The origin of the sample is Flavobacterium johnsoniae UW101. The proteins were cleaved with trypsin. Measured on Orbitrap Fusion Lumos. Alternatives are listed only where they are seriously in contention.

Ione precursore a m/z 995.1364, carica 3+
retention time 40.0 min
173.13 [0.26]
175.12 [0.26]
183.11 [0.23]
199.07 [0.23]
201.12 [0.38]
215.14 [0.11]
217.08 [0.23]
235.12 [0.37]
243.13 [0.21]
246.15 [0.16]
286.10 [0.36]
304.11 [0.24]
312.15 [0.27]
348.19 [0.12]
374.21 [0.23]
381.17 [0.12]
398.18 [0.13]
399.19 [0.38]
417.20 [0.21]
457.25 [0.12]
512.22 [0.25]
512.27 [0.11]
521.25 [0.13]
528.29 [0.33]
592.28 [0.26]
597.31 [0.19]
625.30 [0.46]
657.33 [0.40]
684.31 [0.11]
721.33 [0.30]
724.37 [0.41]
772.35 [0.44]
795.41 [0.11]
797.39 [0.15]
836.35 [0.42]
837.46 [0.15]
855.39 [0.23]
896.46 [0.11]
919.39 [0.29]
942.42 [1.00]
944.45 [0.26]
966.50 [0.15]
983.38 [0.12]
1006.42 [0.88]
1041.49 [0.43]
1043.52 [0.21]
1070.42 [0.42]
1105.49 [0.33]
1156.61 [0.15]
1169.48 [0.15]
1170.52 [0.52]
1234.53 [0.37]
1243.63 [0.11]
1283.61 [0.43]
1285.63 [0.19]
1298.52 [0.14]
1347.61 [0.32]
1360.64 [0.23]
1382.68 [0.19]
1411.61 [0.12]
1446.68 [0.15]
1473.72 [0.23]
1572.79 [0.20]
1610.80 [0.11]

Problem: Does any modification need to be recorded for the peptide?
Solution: Yes, oxidation on M19 and oxidation on M23.

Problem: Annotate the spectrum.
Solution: [(942.42, "y16-NH3²⁺"), (1006.42, "y9-CH4SO"), (625.30, "internal-PHYNL"), (772.35, "y7-CH4SO"), (1070.42, "y9"), (836.35, "y7"), (724.37, "internal-PHYNLV"), (657.33, "y6-CH4SO"), (201.12, "b2"), (399.19, "b4-H2O"), (1234.53, "y11-CH4SO"), (286.10, "internal-SES-H2O"), (1105.49, "y10-CH4SO"), (528.29, "y5-CH4SO"), (1347.61, "y12-CH4SO"), (721.33, "y6"), (919.39, "y8-CH4SO"), (312.15, "b3-H2O"), (175.12, "y1"), (173.13, "a2"), (592.28, "y5"), (512.22, "internal-PHYN"), (304.11, "internal-SES"), (183.11, "b2-H2O"), (374.21, "y3"), (1360.64, "b12"), (1473.72, "b13"), (417.20, "b4"), (1572.79, "b14"), (246.15, "y2"), (1169.48, "y10"), (1446.68, "y13-CH4SO"), (1298.52, "y11"), (398.18, "internal-PHY"), (521.25, "y4"), (457.25, "y4-CH4SO"), (348.19, "internal-SLF"), (1411.61, "y12"), (983.38, "y8"), (512.27, "b5-H2O")]

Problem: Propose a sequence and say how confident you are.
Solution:
1) LSESLFTAPHYNLVIEVSM[+15.9949]DEAM[+15.9949]QAR, 99%

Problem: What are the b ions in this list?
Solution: b2, b4, b12, b13 and b14.